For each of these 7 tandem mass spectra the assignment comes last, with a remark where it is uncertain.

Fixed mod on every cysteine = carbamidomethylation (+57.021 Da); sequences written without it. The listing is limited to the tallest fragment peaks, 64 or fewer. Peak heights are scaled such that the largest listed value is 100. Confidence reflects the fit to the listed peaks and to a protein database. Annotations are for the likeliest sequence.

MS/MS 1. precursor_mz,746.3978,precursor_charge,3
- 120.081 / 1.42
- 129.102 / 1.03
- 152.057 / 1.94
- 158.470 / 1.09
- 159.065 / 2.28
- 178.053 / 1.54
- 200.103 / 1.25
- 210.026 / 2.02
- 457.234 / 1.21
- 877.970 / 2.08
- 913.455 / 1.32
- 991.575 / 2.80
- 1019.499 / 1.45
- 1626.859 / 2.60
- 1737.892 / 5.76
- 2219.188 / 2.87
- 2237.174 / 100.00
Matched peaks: 991.575 y10, 913.455 b9, 457.234 b9^2, 2237.174 parent, 120.081 imm F
Best candidate: NRGLAQGTDVSFGSFGLKAVGR
Match probability: 0.60

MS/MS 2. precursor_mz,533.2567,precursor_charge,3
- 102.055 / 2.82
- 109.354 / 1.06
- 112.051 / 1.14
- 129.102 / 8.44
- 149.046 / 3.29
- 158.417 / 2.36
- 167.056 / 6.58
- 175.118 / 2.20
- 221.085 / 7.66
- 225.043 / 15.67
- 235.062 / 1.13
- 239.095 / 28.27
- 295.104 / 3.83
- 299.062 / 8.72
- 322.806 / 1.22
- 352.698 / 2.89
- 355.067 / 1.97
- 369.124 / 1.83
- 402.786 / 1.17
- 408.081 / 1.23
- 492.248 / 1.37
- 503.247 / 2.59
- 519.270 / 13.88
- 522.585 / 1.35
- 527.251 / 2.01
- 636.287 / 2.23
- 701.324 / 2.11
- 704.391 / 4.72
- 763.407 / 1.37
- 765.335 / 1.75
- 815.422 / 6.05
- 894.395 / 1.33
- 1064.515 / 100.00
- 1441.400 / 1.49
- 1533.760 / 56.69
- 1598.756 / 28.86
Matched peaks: 175.118 y1, 519.270 y4, 704.391 y6, 352.698 y6^2, 636.287 b6, 765.335 b7, 815.422 y7-H2O, 527.251 parent-H2O^3, 102.055 imm E
Best candidate: M(+15.99)RAGGFEEGKACLR
Match probability: 0.90
Modifications: oxidation on M1 | Intensity explained: 12% | Source protein: Glutamine--tRNA ligase (glnS, P00962) | Position in protein: 161-174 | Organism: Escherichia coli

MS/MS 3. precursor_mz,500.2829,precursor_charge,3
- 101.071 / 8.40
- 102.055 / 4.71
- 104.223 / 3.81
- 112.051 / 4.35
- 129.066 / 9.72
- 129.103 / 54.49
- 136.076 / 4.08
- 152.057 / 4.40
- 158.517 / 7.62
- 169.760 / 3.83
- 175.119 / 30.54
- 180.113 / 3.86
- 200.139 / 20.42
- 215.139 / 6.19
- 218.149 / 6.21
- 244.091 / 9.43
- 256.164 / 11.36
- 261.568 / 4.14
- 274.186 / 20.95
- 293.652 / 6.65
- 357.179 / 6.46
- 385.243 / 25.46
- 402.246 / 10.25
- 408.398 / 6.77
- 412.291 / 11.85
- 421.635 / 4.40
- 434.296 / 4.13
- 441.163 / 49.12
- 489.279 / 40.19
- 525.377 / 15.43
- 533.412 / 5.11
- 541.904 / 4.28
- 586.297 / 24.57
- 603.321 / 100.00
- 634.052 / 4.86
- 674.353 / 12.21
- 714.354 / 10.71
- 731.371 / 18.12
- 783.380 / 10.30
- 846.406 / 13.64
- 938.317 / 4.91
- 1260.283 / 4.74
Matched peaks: 175.119 y1, 274.186 y2, 402.246 y3, 489.279 y4, 603.321 y5, 674.353 y6, 731.371 y7, 846.406 y8, 200.139 b2, 412.291 b4, 525.377 b5, 586.297 y5-NH3, 293.652 y5-NH3^2, 714.354 y7-NH3, 129.066 internal-GA, 244.091 internal-GAD, 357.179 internal-IGAD, 101.071 imm Q
Best candidate: AKLVIGADGANSQVR
Match probability: 0.99
Modifications: none | Intensity explained: 60% | Source protein: 3-demethoxyubiquinol 3-hydroxylase (ubiF, P75728) | Position in protein: 158-172 | Organism: Escherichia coli

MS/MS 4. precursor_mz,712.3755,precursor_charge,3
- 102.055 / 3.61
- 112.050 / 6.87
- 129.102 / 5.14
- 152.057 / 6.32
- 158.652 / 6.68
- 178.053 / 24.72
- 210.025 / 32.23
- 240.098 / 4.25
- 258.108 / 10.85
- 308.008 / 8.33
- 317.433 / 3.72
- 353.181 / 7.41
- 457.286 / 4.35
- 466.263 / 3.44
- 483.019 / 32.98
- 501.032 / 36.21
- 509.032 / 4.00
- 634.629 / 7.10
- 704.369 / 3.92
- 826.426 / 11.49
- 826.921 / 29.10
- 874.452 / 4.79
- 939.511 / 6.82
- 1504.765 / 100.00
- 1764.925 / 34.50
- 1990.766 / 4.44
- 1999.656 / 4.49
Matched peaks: 704.369 y11^2, 1504.765 y12, 826.426 y13^2, 1764.925 y14, 939.511 y15^2, 258.108 b2, 874.452 y14-NH3^2, 240.098 b2-H2O, 353.181 b3-H2O, 466.263 b4-H2O, 102.055 a1
Best candidate: EQIIFPEIDYDKVDRVR
Match probability: 0.90
Modifications: none | Intensity explained: 47% | Source protein: Large ribosomal subunit protein uL5 (rplE, P62401) | Position in protein: 134-150 | Organism: Escherichia coli

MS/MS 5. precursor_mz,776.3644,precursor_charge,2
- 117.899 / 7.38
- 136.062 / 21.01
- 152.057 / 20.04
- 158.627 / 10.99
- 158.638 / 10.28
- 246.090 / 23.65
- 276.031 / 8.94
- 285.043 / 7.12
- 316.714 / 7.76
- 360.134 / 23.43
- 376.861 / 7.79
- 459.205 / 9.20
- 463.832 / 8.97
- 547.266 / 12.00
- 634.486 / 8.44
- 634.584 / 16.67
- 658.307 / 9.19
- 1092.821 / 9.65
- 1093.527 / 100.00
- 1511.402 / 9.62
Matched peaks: 1093.527 y9, 547.266 y9^2, 246.090 b2, 360.134 b3, 459.205 b4
Best candidate: NMNVPGEDQYRTK
Match probability: 0.90
Modifications: none | Intensity explained: 51% | Source protein: Alkyl hydroperoxide reductase subunit F (ahpF, P35340) | Position in protein: 328-340 | Organism: Escherichia coli

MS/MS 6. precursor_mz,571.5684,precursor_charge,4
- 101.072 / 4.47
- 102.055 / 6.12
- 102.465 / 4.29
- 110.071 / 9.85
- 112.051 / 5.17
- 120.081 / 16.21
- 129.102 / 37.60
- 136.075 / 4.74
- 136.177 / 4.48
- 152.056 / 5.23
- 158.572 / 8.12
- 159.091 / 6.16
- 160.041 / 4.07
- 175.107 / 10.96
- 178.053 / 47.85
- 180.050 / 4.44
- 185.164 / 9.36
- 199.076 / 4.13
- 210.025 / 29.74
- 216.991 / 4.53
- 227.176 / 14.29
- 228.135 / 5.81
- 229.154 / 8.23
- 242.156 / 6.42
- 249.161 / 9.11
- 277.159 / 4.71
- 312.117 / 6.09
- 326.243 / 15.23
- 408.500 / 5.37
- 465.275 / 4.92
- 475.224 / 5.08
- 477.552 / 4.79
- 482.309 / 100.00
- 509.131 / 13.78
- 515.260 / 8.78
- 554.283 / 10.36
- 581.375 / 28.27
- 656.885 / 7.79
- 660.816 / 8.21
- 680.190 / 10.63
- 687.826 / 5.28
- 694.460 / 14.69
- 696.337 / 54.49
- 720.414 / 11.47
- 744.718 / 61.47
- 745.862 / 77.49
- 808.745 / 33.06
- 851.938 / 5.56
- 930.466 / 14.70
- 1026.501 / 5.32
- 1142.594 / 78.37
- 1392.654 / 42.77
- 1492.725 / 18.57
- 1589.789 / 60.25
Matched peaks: 482.309 y4, 581.375 y5, 694.460 y6, 660.816 b12^2, 696.337 b13^2, 745.862 b14^2, 1589.789 b15, 851.938 b16^2, 465.275 y4-NH3, 687.826 b13-NH3^2, 102.055 imm E
Best candidate: KLTNM(+15.99)RASGTDEAVVLVPPIR
Match probability: 0.90
Modifications: oxidation on M5 | Intensity explained: 37% | Source protein: Large ribosomal subunit assembly factor BipA (bipA, P0A3B3) | Position in protein: 542-562 | Organism: Escherichia coli

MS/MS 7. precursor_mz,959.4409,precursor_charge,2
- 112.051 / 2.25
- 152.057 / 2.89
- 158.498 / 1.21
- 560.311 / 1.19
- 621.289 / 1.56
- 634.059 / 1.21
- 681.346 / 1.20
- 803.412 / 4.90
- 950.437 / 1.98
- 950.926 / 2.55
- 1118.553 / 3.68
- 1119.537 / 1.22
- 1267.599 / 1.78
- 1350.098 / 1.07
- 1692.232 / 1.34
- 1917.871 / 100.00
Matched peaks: 560.311 y5, 803.412 y7, 1118.553 y10, 950.437 parent-H2O^2, 950.926 parent-NH3^2, 1917.871 parent
Best candidate: (-17.03)-QAMEDNKSDIGWGSQIR
Match probability: 0.60

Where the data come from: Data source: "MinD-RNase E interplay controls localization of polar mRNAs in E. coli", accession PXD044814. The sample analysed here came from Escherichia coli. The protein sample was treated with trypsin for digestion. The data come from Q Exactive Plus. Where isotope peaks gave a fragment's charge, it was converted to its singly charged m/z.